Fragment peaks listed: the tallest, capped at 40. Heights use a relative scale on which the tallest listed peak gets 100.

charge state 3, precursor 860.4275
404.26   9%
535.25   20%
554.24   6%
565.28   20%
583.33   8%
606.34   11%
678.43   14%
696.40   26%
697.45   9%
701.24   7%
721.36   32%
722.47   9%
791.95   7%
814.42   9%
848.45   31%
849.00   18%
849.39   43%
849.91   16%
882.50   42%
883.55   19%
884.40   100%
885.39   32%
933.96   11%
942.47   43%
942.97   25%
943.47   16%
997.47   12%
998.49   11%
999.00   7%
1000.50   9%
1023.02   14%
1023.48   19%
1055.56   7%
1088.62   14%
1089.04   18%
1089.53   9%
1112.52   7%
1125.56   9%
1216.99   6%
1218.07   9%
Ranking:
1. EIVQLLWTENVEQIYDAMQEK (prob. 0.99)
Calculated mass: 2578.2625 Da | Precursor mass error: -0.7 ppm | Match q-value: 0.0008 | Measured neutral mass: 2578.261 Da | Residues the ladder does not order: E1-Q4, T8-E9, N10-E12, Q19-K21
Labelled peaks:
y3	404.26
y4	535.25
y9-H2O++	554.24
b5-H2O	565.28
b5	583.33
y5	606.34
b6-H2O	678.43
b6	696.40
b6 isotope	697.45
y6	721.36
y6 isotope	722.47
b13++	791.95
b14++	848.45
y14++	849.39
b7	882.50
b7 isotope	883.55
y7	884.40
y7 isotope	885.39
y15++	942.47
y8	997.47
y16++	999.00
b17++	1023.48
y17++	1055.56
b18++	1088.62
b9	1112.52
y9	1125.56

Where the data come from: Conditions of this sample: organism: Sulfobacillus thermosulfidooxidans; strain: DSM 9293; genome: GCF_900176145.1; material: planktonic cells. Digested with trypsin. Spectra from LTQ Orbitrap Elite. MS2 resolution: low (0.5 m/z tolerance).